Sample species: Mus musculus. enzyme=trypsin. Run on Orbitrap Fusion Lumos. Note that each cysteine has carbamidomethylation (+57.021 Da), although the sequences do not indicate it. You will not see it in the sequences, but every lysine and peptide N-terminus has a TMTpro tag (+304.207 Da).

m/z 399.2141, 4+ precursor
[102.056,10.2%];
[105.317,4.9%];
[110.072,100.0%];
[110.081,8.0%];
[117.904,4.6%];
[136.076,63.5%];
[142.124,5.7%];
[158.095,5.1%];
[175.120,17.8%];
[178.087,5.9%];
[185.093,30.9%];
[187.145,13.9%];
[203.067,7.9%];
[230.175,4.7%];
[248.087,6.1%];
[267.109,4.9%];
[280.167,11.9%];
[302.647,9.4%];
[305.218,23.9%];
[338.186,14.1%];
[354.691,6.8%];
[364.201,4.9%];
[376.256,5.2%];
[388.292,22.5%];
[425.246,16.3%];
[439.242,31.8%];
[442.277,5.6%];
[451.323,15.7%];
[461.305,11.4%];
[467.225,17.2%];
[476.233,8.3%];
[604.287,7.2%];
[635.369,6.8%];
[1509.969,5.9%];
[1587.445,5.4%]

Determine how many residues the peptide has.
Number of residues: 10.

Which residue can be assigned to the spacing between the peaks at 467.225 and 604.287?
With a residue mass of 137.059, histidine (H) matches the gap of 137.062.

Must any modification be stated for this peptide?
No, none to report.

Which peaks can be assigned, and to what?
175.120 y1, 338.186 y2, 467.225 y3, 604.287 y4, 302.647 y4++, 376.256 b1, 439.242 b5++, 158.095 y1-NH3, 267.109 int HE, 102.056 E immonium, 110.072 H immonium, 136.076 Y immonium, 305.218 tag ion

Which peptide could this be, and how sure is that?
ASREEIHEYR
Chance of being right: 99%